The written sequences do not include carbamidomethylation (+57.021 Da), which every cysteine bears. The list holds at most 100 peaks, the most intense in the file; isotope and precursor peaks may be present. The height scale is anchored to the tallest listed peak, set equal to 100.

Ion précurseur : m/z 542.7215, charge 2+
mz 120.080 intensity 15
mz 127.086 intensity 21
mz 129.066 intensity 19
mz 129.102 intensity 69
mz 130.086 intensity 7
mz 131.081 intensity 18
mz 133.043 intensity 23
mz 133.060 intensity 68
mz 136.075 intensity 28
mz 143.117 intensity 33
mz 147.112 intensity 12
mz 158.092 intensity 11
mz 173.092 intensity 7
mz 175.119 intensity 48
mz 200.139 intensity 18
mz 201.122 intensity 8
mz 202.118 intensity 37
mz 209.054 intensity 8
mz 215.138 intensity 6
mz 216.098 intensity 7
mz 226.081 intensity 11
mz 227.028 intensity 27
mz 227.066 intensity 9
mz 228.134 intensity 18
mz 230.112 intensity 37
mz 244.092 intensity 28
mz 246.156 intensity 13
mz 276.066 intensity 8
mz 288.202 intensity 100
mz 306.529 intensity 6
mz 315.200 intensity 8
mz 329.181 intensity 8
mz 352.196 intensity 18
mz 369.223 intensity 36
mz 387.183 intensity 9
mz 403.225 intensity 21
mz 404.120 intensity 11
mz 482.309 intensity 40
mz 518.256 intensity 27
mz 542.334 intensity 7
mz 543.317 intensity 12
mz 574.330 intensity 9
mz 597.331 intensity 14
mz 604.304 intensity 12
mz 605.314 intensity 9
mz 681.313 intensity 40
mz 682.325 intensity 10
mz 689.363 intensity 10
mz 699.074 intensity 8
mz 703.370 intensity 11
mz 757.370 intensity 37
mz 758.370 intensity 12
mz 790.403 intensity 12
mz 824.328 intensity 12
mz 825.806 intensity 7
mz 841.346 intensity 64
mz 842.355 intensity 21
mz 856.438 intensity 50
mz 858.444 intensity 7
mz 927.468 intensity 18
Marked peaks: 288.202 is y2+, 841.346 is y6+, 175.119 is y1+, 681.313 is y5+, 136.075 is imm(Y), 244.092 is b2+, 518.256 is y4+, 133.043 is imm(C(cam)), 842.355 is y6+ iso1, 403.225 is y3+, 824.328 is y6-NH3+, 158.092 is y1-NH3+, 226.081 is b2-H2O+, 404.120 is b3+, 227.066 is b2-NH3+, 216.098 is a2+
Proposed peptides:
  DQCYDDIR (firm)
Modifications: only the fixed ones
Molecular formula: C43H65N13O18S
Intensity explained: 36%
Measured neutral mass: 1083.428 Da
Specificity: one end was not made by the enzyme
Residues whose order the peaks leave open: D1-Q2

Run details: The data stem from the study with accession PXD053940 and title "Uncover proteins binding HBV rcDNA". This one is from Homo sapiens. Host proteins taking part in repair of hepatitis B virus relaxed circular DNA into cccDNA were sought with an in vitro repair system. Streptavidin beads carrying biotinylated HBV rcDNA, or beads without rcDNA as control, were incubated with HepG2-NTCP-K7 cell extract, and the bound proteins were identified by mass spectrometry. Conditions of this sample: strain: HepG2-NTCP-K7; material: cell extract; time: 5 min; extract: streptavidin bead pull-down, urea elution. Digested with trypsin. MS2 spectra: HCD, acquired on Orbitrap Exploris 480.